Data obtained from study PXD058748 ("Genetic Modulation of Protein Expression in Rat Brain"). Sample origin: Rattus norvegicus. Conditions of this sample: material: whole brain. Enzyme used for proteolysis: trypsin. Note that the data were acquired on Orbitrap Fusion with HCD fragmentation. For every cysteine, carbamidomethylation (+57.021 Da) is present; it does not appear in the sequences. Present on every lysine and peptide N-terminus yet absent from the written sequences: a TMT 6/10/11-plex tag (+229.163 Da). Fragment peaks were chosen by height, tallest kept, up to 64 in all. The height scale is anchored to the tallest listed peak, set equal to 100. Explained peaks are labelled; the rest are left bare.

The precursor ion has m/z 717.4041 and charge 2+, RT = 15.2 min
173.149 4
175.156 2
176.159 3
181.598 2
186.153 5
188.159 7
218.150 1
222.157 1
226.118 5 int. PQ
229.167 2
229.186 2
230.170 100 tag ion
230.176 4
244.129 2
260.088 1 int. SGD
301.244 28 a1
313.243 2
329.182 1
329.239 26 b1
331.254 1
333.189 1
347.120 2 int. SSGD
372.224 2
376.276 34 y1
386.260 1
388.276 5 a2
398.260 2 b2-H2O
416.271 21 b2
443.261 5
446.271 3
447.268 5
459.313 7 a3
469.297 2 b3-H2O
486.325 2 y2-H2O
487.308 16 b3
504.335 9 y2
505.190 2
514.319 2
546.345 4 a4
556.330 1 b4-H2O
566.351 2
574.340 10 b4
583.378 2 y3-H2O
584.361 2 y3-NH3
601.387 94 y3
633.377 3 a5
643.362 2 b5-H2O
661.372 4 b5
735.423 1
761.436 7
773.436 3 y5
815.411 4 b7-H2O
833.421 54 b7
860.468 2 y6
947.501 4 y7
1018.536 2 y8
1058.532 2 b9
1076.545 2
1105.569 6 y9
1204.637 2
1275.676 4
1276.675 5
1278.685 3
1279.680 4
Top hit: VSASSGDPQK
Estimated probability: 99%
Mods: only the fixed ones
Elemental formula: C55[13C]8H106N14[15N]2O21
Calculated monoisotopic mass: 1432.7928 Da
Share of listed intensity explained: 84%
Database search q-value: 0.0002
Protein match: Adenosine receptor A1 (Adora1, P25099)
Protein positions: 215-224
Species: Rattus norvegicus
Measured neutral mass: 1432.794 Da